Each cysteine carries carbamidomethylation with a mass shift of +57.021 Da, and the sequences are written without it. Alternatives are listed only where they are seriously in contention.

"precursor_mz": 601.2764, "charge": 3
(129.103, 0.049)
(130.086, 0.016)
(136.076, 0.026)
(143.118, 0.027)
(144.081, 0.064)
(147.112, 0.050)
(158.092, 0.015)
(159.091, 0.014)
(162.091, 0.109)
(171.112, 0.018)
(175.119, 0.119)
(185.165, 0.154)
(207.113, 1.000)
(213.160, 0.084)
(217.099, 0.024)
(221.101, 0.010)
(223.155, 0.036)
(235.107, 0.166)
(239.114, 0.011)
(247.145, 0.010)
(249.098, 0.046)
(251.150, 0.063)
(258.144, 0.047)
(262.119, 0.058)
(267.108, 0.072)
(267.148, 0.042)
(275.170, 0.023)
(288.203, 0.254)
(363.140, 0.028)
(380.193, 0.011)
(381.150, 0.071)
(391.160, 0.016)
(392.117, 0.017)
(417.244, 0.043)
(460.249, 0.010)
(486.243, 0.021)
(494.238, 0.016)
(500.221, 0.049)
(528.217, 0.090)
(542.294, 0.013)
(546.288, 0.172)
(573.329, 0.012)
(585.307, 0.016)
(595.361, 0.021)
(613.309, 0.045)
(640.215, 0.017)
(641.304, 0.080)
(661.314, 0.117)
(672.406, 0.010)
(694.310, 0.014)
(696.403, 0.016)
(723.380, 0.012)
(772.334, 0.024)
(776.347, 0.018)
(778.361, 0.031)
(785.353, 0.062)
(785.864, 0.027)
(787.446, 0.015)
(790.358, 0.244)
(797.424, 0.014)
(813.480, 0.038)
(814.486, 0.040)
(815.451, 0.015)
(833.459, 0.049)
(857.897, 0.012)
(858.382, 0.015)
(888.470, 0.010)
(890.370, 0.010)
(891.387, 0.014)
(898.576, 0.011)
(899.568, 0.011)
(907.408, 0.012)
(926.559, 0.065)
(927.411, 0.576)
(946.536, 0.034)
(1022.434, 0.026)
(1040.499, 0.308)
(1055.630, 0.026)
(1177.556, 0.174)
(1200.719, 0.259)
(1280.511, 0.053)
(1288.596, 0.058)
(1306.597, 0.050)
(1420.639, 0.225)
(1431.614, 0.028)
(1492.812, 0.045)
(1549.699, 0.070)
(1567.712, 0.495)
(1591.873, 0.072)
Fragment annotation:
175.119	y1 +R
288.203	y2 +I
417.244	y3 +E
546.288	y4 +E
661.314	y5 +D
790.358	y6 +E
927.411	y7 +H
1040.499	y8 +L
1177.556	y9 +H
1306.597	y10 +E
1420.639	y11 +N
1567.712	y12 +F
857.897	y13(2+) +F
235.107	b2 +SF
158.092	y1-NH3
1288.596	y10-H2O
1549.699	y12-H2O
217.099	b2-H2O
858.382	b7-NH3
207.113	a2
223.155	internal HL-CO
239.114	internal EH-CO
249.098	internal EH-H2O
251.150	internal HL
262.119	internal FN
267.108	internal EH
363.140	internal NEH-H2O
380.193	internal EHL
381.150	internal NEH
391.160	internal FNE
494.238	internal NEHL
528.217	internal FNEH
Potential peptides:
1) SFFNEHLHEDEEIR: 0.99
Monoisotopic mass: 1800.8067 Da
Matched intensity: 69%
Cleavages seen: 13 of 13
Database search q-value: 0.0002
From protein: Acireductone dioxygenase (ADI1, A0A366Q775)
Location: 76-89
Species: Verticillium dahliae
Stretches of unproven order: none

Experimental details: Species of origin: Verticillium dahliae JR2. Recorded for this sample: strain: JR2; material: mycelium; medium: potato dextrose medium; time: 72 h growth; extract: GFP-Trap affinity pull-down. Enzyme used for proteolysis: trypsin. Acquisition was done on Q Exactive HF. The peak lists were processed by MaxQuant, which moves fragments of known charge to their 1+ m/z.